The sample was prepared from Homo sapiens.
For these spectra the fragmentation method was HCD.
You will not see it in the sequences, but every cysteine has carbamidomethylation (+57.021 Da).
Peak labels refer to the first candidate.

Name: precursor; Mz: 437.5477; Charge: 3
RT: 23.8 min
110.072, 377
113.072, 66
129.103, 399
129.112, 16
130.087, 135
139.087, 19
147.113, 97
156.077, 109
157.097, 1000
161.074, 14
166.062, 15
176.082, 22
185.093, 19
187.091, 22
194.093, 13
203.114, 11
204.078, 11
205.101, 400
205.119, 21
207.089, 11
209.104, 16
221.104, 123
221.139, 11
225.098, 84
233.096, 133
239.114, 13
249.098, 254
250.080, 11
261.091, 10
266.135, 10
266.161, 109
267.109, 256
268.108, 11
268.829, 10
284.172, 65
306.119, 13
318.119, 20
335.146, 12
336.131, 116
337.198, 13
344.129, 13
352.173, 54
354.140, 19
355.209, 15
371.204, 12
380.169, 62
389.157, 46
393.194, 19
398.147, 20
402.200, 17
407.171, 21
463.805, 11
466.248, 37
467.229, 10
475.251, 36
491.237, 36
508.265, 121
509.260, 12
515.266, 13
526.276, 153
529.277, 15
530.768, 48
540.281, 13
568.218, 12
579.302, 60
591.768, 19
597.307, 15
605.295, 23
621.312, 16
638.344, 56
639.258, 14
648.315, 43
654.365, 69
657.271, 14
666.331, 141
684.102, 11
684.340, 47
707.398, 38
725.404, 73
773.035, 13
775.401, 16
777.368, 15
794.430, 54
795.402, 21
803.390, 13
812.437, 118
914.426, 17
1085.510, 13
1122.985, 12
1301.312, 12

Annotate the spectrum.
205.101  a2
129.103  y1-H2O
110.072  imm H
526.276  y5
130.087  y1-NH3
233.096  b2
812.437  y8
336.131  int(EHS-H2O)
266.161  y2-H2O
147.113  y1
725.404  y7
654.365  y6
284.172  y2
380.169  int(GNAH)
794.430  y8-H2O
530.768  y10-H2O++
466.248  y9-H2O++
475.251  y9++
605.295  y11++
795.402  y8-NH3
398.147  int(MEH)
354.140  int(EHS)
355.209  y3
639.258  b6-H2O
657.271  b6
337.198  y3-H2O
344.129  b3-H2O
568.218  b5-H2O
371.204  int(AKGN)

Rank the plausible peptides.
TMEHSAKGNAHK - 0.99

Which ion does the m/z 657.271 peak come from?
m/z 657.271 is identified as b6, representing the first 6 residues (TMEHSA), charge 1+.

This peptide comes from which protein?
Succinyl-CoA:3-ketoacid coenzyme A transferase 1, mitochondrial (OXCT1, P55809), residues 440 to 451.

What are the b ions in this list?
b2 and b6.

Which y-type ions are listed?
y1, y2, y3, y5, y6, y7, y8, y9 and y11.